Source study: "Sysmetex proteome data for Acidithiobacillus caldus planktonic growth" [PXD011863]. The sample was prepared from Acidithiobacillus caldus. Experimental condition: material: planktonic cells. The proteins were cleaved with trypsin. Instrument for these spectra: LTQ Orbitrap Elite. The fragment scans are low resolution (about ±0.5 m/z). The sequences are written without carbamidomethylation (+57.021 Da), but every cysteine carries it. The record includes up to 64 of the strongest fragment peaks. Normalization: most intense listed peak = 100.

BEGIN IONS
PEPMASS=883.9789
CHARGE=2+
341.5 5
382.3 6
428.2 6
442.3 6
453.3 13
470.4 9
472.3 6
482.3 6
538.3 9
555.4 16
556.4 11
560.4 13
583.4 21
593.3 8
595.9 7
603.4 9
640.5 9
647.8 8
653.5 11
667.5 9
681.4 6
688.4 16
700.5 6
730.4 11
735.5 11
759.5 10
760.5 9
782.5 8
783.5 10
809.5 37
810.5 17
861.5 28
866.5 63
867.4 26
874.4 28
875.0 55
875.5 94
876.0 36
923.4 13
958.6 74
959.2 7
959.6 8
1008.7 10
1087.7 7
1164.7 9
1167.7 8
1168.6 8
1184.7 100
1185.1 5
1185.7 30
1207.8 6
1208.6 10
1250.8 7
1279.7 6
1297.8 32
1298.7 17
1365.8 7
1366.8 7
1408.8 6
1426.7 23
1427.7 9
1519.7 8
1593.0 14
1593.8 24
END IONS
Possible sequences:
1) ALRELPEAQAGAASLNR (99%)
Elemental formula: C74H127N25O25 | Precursor mass error: -0.1 ppm | Intensity explained: 50% | Bonds covered: 10 of 16 | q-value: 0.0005 | Protein match: Outer membrane protein H (BAE27_13485, A0A1E7Z0M4) | Position in protein: 41-57 | Protein's organism: Acidithiobacillus caldus | Precursor neutral mass: 1765.943 Da | Order not fixed by the main ion series: A1-R3, A8-Q9, G11-A12, A13-S14, L15-N16
Identified fragments:
- a4, 442.3
- b4-NH3, 453.3
- b4, 470.4
- y4-NH3, 472.3
- a5, 555.4
- y5, 560.4
- b5, 583.4
- y7, 688.4
- y8, 759.5
- b7, 809.5
- b7 13C, 810.5
- precursor-H2O(2+), 875.0
- y10, 958.6
- b9, 1008.7
- y11, 1087.7
- y12-NH3, 1167.7
- y12, 1184.7
- b12, 1207.8
- a13, 1250.8
- y13-H2O, 1279.7
- y13, 1297.8
- y13 13C, 1298.7
- b14, 1365.8
- b14 13C, 1366.8
- y14-H2O, 1408.8
- y14, 1426.7
- y14 13C, 1427.7
- b16, 1593.0